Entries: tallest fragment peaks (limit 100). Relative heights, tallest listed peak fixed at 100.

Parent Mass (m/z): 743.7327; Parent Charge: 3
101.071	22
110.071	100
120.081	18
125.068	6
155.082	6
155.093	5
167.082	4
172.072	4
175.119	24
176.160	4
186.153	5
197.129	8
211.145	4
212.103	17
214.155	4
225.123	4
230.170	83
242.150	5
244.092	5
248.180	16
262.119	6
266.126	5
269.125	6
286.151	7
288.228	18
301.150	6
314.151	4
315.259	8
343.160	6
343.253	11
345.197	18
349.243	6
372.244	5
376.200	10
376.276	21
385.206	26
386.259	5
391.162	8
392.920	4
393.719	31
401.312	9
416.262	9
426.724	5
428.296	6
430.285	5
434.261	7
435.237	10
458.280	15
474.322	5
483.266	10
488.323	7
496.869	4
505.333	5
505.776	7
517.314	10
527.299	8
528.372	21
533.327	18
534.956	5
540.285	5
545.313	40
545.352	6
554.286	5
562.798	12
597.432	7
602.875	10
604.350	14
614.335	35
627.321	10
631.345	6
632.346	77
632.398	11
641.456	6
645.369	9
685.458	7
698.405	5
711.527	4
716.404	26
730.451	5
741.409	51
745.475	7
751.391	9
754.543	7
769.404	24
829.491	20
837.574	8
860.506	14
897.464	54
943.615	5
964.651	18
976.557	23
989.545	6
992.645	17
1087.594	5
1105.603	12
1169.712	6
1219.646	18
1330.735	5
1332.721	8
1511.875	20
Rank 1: [TMT6plex]-DLSSHQLNEFLAQTLQR
Conf.: firm
PTMs: a TMT 6/10/11-plex tag on the N-terminus
Monoisotopic mass: 2228.1752 Da
Mass error: +0.5 ppm
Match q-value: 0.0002
From protein: Leukotriene A-4 hydrolase (LTA4H, P09960)
Residues whose order the peaks leave open: L15-Q16
Peak assignments: 110.071 imm. H | 230.170 tag ion | 632.346 b4 | 897.464 b6 | 741.409 a5 | 545.313 b3 | 614.335 b4-H2O | 385.206 b5++ | 716.404 y6 | 175.119 y1 | 769.404 b5 | 976.557 y8 | 101.071 imm. Q | 829.491 y7 | 1219.646 y10 | 345.197 b1 | 120.081 imm. F | 458.280 b2 | 604.350 a4 | 1105.603 y9 | 562.798 b8++ | 517.314 y4 | 627.321 b9++ | 376.200 b5-H2O++ | 416.262 y3 | 645.369 y5 | 751.391 b5-H2O | 391.162 int(NEF) | 1332.721 y11 | 527.299 b3-H2O | 505.776 b7++ | 286.151 y2-NH3 | 301.150 int(AQT) | 430.285 a2 | 266.126 int(HQ) | 1087.594 y9-H2O | 244.092 int(NE) | 554.286 b8-NH3++ | 242.150 int(QL) | 214.155 int(QL-CO)

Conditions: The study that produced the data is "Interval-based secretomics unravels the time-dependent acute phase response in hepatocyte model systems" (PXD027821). The biological material was derived from Homo sapiens. Conditions of this sample: material: secretome (cell culture supernatant). The proteins had been digested by trypsin. The peptides were measured on Q Exactive.